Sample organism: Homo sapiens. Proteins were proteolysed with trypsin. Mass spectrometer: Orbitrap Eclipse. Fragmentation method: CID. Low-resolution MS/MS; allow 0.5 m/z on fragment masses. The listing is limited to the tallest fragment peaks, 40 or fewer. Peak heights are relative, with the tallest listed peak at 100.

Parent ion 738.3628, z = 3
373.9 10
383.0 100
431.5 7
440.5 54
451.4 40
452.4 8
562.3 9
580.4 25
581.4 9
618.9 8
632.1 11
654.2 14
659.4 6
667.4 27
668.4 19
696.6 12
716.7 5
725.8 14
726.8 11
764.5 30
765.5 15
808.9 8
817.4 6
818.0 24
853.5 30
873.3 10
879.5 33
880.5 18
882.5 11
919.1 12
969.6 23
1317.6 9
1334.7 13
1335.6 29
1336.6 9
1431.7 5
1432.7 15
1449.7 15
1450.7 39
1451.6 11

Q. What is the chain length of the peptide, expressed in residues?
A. The peptide has 16 residues.

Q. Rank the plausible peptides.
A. EFTMAEIEHFVDPSEK(tmtpro)
Assignment confidence: 99%
Close rivals: none in contention

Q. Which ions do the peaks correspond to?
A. 451.4 = y1, 580.4 = y2, 667.4 = y3, 764.5 = y4, 383.0 = y4²⁺, 879.5 = y5, 440.5 = y5²⁺, 632.1 = y8²⁺, 696.6 = y9²⁺, 1334.7 = b11, 1449.7 = b12, 725.8 = b12²⁺, 431.5 = y5-H2O²⁺, 1431.7 = b12-H2O, 562.3 = b5-H2O or y2-H2O, 452.4 = y1 M+1, 581.4 = y2 M+1, 765.5 = y4 M+1, 880.5 = y5 M+1

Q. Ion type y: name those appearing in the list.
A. y1, y2, y3, y4, y5, y8 and y9.

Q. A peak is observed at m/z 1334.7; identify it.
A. The peak at m/z 1334.7 is the ion b11, which here means the first 11 residues (EFTMAEIEHFV), charge 1+.